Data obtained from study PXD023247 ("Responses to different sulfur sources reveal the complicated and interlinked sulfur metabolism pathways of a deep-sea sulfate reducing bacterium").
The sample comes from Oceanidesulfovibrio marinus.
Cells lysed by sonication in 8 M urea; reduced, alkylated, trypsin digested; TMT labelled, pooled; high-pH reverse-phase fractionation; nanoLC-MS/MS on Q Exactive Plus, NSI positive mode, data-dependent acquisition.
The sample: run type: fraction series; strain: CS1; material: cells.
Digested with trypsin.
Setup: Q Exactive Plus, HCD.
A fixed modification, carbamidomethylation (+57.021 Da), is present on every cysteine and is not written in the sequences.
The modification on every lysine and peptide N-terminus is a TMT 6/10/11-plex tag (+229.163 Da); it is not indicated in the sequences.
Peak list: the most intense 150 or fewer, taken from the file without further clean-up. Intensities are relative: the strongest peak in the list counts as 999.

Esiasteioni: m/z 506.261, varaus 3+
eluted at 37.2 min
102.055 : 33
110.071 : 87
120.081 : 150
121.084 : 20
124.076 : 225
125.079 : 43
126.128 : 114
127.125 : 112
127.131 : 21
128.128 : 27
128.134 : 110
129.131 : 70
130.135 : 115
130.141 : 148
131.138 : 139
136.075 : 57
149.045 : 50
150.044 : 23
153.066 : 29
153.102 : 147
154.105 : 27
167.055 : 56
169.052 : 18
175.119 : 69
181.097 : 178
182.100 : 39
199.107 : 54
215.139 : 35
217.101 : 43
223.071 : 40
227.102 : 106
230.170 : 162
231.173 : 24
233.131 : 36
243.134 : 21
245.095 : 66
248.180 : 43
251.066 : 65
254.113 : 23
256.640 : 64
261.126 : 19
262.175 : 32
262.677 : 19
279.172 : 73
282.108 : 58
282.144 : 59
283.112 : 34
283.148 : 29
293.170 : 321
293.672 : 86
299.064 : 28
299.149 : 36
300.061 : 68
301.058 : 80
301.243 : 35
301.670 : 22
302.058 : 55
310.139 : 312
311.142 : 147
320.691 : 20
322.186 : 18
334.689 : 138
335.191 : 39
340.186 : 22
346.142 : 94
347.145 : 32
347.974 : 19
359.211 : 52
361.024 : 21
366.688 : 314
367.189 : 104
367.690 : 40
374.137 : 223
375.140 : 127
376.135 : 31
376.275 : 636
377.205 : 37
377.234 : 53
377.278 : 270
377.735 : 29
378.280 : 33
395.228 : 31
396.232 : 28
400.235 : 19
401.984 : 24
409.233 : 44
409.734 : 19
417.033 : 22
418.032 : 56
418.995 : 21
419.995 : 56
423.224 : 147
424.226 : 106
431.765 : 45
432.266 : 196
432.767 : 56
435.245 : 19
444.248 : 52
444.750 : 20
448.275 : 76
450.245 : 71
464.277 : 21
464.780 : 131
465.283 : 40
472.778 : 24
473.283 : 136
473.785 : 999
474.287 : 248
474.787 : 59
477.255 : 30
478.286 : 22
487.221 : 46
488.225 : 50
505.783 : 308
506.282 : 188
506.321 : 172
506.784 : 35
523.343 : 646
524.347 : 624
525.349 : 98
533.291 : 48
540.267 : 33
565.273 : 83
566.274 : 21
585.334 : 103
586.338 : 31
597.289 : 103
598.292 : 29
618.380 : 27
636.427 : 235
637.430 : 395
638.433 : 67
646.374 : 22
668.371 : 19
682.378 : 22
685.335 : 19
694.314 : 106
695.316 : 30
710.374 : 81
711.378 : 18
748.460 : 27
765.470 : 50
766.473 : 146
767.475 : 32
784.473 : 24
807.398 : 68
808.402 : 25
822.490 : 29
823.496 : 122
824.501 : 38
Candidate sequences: {"M(+15.99)YGILEDQFR": "fairly high, 90%"}
Modifications: oxidation on M1; Molecular formula: C65[13C]4H106N15[15N]O20S; Matched intensity: 16%; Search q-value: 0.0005
Identified fragments:
102.055 immonium E
120.081 immonium F
121.084 immonium F M+1
126.128 tag reporter
127.125 tag reporter
127.131 tag reporter
128.128 tag reporter
128.134 tag reporter
129.131 tag reporter
130.135 tag reporter
130.141 tag reporter
131.138 tag reporter
136.075 immonium Y
175.119 y1
230.170 cleaved tag
231.173 cleaved tag M+1
322.186 y2
377.205 b1
450.245 y3
533.291 b3-CH4SO
540.267 b2
565.273 y4
566.274 y4 M+1
597.289 b3
598.292 b3 M+1
646.374 b4-CH4SO
682.378 a4
694.314 y5
695.316 y5 M+1
710.374 b4
711.378 b4 M+1
807.398 y6
808.402 y6 M+1